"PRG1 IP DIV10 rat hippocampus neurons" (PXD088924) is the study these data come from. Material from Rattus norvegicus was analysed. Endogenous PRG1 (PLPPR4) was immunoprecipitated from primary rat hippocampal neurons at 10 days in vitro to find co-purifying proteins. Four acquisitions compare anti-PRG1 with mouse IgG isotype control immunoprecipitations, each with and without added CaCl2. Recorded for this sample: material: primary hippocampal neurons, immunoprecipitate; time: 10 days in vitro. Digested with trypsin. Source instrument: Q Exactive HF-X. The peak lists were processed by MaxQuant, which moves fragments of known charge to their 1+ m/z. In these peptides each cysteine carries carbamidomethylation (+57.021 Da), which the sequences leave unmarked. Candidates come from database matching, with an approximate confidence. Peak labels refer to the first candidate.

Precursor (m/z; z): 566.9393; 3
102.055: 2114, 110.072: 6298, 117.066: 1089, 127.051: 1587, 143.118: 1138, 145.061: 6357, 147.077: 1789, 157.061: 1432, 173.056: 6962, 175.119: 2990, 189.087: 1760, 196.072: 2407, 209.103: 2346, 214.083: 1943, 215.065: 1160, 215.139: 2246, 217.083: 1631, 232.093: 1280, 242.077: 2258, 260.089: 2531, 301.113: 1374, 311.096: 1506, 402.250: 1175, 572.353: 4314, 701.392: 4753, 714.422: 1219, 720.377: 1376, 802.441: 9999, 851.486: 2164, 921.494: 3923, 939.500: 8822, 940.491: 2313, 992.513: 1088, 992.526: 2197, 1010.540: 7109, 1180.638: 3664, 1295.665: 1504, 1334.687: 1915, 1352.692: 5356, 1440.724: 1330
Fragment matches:
y1 +R 175.119
y3 +LN 402.250
y5 +GI 572.353
y6 +E 701.392
y7 +T 802.441
y8 +H 939.500
y9 +A 1010.540
y11 +GI 1180.638
y12 +D 1295.665
y13 +G 1352.692
b2 +N[Deamidated]G 173.056
b3 +S 260.089
y8-H2O 921.494
y9-H2O 992.526
y13-H2O 1334.687
b3-H2O 242.077
a2 145.061
a3 232.093
AH internal 209.103
imm. E 102.055
imm. H 110.072
Top hit: N[Deamidated]GSSGDGIAHTEGILNR
Reliability: 0.90
Modified residues: deamidation on N1
Elemental formula: C68H111N23O28
Explained intensity: 74%
Bond coverage: 12 of 16
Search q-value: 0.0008
Measured neutral mass: 1697.796 Da
Order taken from the database: N1-G2, G7-I8, G13-I14, L15-N16